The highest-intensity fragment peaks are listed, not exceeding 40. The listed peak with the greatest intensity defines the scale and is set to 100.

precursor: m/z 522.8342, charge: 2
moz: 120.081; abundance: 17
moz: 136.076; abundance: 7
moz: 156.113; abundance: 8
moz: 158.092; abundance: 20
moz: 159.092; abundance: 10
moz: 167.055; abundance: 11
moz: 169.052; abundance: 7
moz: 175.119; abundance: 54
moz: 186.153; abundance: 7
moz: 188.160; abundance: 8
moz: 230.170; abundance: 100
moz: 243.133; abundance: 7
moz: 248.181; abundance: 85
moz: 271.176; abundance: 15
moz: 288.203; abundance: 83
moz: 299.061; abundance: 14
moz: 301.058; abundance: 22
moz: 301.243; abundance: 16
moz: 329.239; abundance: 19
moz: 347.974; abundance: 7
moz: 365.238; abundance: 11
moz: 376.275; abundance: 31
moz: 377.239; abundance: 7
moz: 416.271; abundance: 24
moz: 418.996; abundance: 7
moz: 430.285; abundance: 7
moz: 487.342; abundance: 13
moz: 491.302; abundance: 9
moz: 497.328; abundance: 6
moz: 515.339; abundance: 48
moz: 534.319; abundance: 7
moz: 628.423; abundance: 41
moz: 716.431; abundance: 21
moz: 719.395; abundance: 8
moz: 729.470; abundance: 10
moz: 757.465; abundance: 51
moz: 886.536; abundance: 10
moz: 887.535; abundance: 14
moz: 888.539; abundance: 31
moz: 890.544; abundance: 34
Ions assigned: 230.170 = whole tag | 288.203 = y2 | 175.119 = y1 | 757.465 = b5 | 515.339 = b3 | 628.423 = b4 | 416.271 = b2 | 716.431 = y6 | 158.092 = y1-NH3 | 329.239 = b1 | 301.243 = a1 | 271.176 = y2-NH3 | 487.342 = a3 | 729.470 = a5 | 243.133 = internal LE | 497.328 = b3-H2O
Proposed sequence: [TMT6plex]-VSVLELR (0.99)
Molecular formula: C44[13C]4H86N11[15N]O13 | Monoisotopic mass: 1043.6542 Da | Intensity explained: 58% | Cleavages seen: 6 of 6 | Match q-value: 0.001 | Protein: Transmembrane protein 132A (TMEM132A, Q24JP5) | Location: 634-640 | Precursor neutral mass: 1043.654 Da

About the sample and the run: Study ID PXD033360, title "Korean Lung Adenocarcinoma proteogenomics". Sample source (organism): Homo sapiens. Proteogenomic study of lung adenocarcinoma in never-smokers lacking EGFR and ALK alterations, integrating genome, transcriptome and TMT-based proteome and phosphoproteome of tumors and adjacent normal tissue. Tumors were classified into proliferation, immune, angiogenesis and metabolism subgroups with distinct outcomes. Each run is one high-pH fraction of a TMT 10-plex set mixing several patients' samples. Sample conditions: material: lung tissue; clinical group: never-smoker lung adenocarcinoma without EGFR or ALK alteration; extract: tryptic peptides, high-pH reversed-phase fraction, global proteome; fraction: 9. For digestion, trypsin was used. Instrument: Q Exactive, HCD.